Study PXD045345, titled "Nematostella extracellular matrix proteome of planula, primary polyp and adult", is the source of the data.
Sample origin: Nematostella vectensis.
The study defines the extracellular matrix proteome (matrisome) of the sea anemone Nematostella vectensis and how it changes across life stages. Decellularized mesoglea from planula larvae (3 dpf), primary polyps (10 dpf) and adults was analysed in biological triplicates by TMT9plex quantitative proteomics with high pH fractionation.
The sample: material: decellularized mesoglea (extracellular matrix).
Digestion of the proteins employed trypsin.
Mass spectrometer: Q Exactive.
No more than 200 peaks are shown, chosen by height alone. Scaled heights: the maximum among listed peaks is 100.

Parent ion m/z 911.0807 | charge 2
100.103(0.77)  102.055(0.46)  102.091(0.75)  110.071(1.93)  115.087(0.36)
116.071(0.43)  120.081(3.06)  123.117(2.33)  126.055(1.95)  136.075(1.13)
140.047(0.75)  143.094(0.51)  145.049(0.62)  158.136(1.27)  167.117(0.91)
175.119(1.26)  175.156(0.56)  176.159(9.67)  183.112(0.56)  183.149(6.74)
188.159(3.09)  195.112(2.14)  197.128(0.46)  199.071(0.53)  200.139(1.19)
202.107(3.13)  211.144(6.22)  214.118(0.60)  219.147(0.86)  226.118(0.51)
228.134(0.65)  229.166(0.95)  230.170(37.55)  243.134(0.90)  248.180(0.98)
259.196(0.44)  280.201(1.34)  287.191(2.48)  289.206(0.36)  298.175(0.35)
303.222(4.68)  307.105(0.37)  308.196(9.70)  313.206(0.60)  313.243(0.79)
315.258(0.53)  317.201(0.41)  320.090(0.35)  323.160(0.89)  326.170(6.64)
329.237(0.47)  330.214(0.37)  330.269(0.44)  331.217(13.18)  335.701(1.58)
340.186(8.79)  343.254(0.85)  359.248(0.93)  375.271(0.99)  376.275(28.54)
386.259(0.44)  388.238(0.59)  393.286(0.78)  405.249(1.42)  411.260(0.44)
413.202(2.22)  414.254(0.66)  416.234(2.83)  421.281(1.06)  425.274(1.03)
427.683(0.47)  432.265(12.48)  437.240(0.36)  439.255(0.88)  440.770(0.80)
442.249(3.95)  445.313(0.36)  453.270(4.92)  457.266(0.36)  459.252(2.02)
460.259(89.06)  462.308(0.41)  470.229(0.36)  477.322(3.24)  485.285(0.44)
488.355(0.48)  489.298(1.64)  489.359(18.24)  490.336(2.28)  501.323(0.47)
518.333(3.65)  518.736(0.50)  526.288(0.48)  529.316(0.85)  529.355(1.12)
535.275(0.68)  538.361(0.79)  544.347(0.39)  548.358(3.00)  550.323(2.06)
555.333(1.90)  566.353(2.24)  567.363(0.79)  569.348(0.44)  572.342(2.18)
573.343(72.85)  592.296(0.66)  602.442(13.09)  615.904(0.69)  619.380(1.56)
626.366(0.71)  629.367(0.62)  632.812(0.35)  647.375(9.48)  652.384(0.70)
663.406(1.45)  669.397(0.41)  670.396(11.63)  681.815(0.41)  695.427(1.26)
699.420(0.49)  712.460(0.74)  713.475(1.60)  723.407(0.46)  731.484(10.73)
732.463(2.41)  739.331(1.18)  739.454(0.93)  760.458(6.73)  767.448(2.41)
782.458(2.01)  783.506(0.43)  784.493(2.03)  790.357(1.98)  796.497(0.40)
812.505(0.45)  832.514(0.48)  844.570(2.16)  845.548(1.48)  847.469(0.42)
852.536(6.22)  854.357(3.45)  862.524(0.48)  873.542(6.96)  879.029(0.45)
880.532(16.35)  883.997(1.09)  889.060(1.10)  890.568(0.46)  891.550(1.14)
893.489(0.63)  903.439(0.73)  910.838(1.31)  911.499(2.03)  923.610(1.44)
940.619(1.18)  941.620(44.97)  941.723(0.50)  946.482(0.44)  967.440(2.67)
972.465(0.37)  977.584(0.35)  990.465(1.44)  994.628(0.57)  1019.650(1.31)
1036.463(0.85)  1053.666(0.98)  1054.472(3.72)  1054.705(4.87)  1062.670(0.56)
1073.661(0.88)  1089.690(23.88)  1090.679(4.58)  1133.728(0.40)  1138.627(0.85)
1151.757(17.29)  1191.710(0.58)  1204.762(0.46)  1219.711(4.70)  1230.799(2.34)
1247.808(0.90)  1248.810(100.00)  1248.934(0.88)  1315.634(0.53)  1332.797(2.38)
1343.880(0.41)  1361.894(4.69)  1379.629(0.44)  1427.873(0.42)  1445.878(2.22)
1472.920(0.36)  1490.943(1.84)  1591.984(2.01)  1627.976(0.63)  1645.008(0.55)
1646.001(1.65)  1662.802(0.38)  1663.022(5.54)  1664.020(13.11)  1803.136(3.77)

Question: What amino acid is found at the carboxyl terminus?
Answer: K, lysine.

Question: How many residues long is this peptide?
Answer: Residue count: 12.

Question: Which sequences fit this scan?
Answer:
1. [TMT6plex]-TELPPLPIEILK[TMT6plex] (0.99)

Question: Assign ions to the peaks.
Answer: 376.28 y1+; 489.36 y2+; 602.44 y3+; 731.48 y4+; 844.57 y5+; 941.62 y6+; 1054.71 y7+; 1151.76 y8+; 1248.81 y9+; 1361.89 y10+; 1490.94 y11+; 331.22 b1+; 460.26 b2+; 573.34 b3+; 670.40 b4+; 767.45 b5+; 880.53 b6+; 977.58 b7+; 1219.71 b9+; 1332.80 b10+; 1445.88 b11+; 359.25 y1-NH3+; 713.48 y4-H2O+; 923.61 y6-H2O+; 462.31 y6-H2O++; 1230.80 y9-H2O+; 615.90 y9-H2O++; 1343.88 y10-H2O+; 1472.92 y11-H2O+; 442.25 b2-H2O+; 555.33 b3-H2O+; 652.38 b4-H2O+; 862.52 b6-H2O+; 1427.87 b11-H2O+; 303.22 a1+; 432.27 a2+; 739.45 a5+; 852.54 a6+; 1191.71 a9+; 167.12 internal PP-CO; 183.15 internal LP-CO; 195.11 internal PP; 211.14 internal LP; 243.13 internal EL; 308.20 internal LPP; 340.19 internal ELP; 405.25 internal PPLP; 421.28 internal LPPL; 437.24 internal ELPP; 453.27 internal LPIE; 518.33 internal PPLPI; 550.32 internal PLPIE; 566.35 internal PIEIL; 647.38 internal PPLPIE; 663.41 internal PLPIEI; 102.06 immonium E; 230.17 cleaved tag

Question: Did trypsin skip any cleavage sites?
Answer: No missed sites.